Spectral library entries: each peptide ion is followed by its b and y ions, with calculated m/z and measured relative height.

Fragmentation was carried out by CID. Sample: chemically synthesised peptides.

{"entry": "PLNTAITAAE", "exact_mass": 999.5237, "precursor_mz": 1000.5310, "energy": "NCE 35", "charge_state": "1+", "peak_mz": [325.187, 426.235, 497.272, 504.266, 575.304, 610.356, 676.351, 711.404, 782.441, 790.394, 853.478], "rel": [11, 10, 21, 2, 3, 58, 8, 26, 64, 3, 100], "assignment": ["b3", "b4", "b5", "y5", "y6", "b6", "y7", "b7", "b8", "y8", "b9"]}

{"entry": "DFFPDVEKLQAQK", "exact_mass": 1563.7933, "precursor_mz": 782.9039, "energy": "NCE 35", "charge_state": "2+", "peak_mz": [263.103, 275.171, 410.171, 472.282, 474.267, 529.796, 578.322, 587.351, 622.251, 651.856, 709.851, 715.446, 721.319, 725.390, 844.489, 850.362, 943.557, 978.457, 1058.584, 1091.541, 1155.637, 1290.636, 1302.705], "rel": [6, 1, 4, 6, 5, 3, 100, 2, 1, 46, 2, 11, 4, 23, 13, 2, 11, 1, 6, 2, 46, 1, 2], "assignment": ["b2", "y2", "b3", "y8^2", "y4", "y9^2", "y10^2", "y5", "b5", "y11^2", "b12^2", "y6", "b6", "y12^2", "y7", "b7", "y8", "b8", "y9", "b9", "y10", "b11", "y11"]}

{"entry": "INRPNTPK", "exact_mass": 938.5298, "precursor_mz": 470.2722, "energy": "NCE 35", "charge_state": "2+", "peak_mz": [147.113, 228.134, 244.166, 298.169, 345.213, 348.693, 356.709, 384.235, 397.219, 413.730, 459.256, 481.288, 556.309, 595.331, 696.379, 712.410, 793.432, 826.453], "rel": [6, 6, 60, 2, 8, 9, 9, 33, 11, 29, 21, 3, 36, 20, 100, 8, 4, 9], "assignment": ["y1", "b2", "y2", "b5^2", "y3", "b6^2", "y6^2", "b3", "b7^2", "y7^2", "y4", "b4", "y5", "b5", "b6", "y6", "b7", "y7"]}